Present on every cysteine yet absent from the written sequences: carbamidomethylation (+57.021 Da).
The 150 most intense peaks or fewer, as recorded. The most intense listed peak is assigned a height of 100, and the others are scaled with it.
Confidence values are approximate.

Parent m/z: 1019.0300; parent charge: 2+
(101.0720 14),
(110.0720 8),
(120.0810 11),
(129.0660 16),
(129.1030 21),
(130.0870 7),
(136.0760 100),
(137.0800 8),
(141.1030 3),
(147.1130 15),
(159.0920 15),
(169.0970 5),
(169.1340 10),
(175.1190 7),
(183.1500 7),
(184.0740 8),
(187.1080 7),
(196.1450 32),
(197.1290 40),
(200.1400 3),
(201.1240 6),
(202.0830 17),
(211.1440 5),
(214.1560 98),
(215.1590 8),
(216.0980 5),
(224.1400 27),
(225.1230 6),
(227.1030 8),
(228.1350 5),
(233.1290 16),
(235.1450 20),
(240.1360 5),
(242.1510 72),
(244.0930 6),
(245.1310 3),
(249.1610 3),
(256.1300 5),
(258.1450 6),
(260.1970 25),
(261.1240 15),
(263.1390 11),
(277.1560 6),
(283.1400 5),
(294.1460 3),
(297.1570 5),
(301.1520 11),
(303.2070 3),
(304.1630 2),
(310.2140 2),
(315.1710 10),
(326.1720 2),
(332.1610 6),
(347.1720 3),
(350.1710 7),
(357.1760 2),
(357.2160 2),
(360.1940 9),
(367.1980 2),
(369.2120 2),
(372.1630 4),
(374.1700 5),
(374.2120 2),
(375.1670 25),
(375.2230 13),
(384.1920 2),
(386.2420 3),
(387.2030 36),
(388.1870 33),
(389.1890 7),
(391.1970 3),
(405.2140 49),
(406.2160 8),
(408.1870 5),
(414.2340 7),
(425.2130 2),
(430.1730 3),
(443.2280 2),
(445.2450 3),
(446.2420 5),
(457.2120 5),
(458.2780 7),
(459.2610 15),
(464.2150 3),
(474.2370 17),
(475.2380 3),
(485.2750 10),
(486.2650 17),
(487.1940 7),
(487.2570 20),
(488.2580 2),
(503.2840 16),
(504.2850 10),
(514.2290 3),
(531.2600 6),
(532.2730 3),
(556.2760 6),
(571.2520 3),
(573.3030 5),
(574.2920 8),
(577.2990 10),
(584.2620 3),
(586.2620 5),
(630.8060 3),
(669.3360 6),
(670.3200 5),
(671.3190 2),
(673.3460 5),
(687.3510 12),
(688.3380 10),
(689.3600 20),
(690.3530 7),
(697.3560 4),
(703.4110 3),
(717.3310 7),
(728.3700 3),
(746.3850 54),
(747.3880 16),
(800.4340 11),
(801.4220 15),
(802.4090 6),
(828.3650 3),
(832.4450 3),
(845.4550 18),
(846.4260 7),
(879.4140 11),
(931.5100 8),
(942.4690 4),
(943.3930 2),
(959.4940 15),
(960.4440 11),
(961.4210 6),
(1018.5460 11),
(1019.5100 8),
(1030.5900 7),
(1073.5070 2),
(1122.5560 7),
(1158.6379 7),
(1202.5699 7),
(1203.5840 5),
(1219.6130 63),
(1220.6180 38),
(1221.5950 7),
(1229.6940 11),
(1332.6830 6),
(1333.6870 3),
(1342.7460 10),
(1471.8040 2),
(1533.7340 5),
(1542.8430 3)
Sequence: QIYVSNLPYNVGWQDLK, near certain
Mods: none
Chemical formula: C95H141N23O27
Calculated mass: 2036.0367 Da
Mass error: +4.3 ppm
Share of listed intensity explained: 71%
Backbone bonds with an ion: 13 of 16
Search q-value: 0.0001
Protein: RNP domain-containing protein (NCU02404, V5ILJ4)
Species: Neurospora crassa
Neutral mass: 2036.045 Da
Order not shown by the fragments: Q1-I2, V4-N6
Peak annotations: 136.0760 (imm. Y), 214.1560 (a2), 242.1510 (b2), 1219.6130 (y10), 746.3850 (y6), 405.2140 (b3), 1220.6180 (y10+i), 387.2030 (b3-H2O), 388.1870 (b3-NH3), 224.1400 (b2-H2O), 260.1970 (y2), 375.1670 (int PYN), 129.1030 (y1-H2O), 689.3600 (y5), 487.2570 (b4-NH3), 235.1450 (int YV-CO), 845.4550 (y7), 486.2650 (b4-H2O), 202.0830 (int SN), 474.2370 (int PYNV), 233.1290 (int PY-CO), 747.3880 (y6+i), 503.2840 (y4), 801.4220 (b7-NH3), 147.1130 (y1), 959.4940 (y8), 261.1240 (int PY), 159.0920 (imm. W), 101.0720 (a1), 375.2230 (y3), 687.3510 (b6-H2O), 800.4340 (b7-H2O), 263.1390 (int YV), 301.1520 (int VSN), 688.3380 (b6-NH3), 485.2750 (y4-H2O), 504.2850 (y4+i), 215.1590 (a2+i), 137.0800 (imm. Y+i), 574.2920 (b5-NH3), 184.0740 (int SN-H2O), 406.2160 (b3+i), 183.1500 (int LP-CO), 414.2340 (int VSNL), 130.0870 (y1-NH3), 389.1890 (b3-NH3+i), 187.1080 (int VS), 350.1710 (int YVS), 1122.5560 (y9), 487.1940 (int GWQD), 277.1560 (int IY), 332.1610 (int YVS-H2O), 244.0930 (int QD), 531.2600 (int PYNVG), 225.1230 (b2-NH3), 1332.6830 (y11), 216.0980 (int QD-CO), 283.1400 (int VSN-H2O), 169.0970 (int VS-H2O), 573.3030 (b5-H2O), 211.1440 (int LP), 228.1350 (int NL), 942.4690 (y8-NH3), 430.1730 (int WQD), 464.2150 (int YVSN), 249.1610 (int IY-CO), 1333.6870 (y11+i), 200.1400 (int NL-CO), 728.3700 (y6-H2O), 475.2380 (int PYNV+i), 488.2580 (b4-NH3+i), 357.1760 (int QDL), 357.2160 (y3-H2O)

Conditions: Sample: Neurospora crassa. The sample: strain: FGSC 2489; genotype: wild type; medium: Vogel's salts, pre-grown on 2% sucrose; treatment: D-xylose; dose: 2 mM; time: 2 minute. Digested with trypsin. The instrument in this experiment was Q Exactive.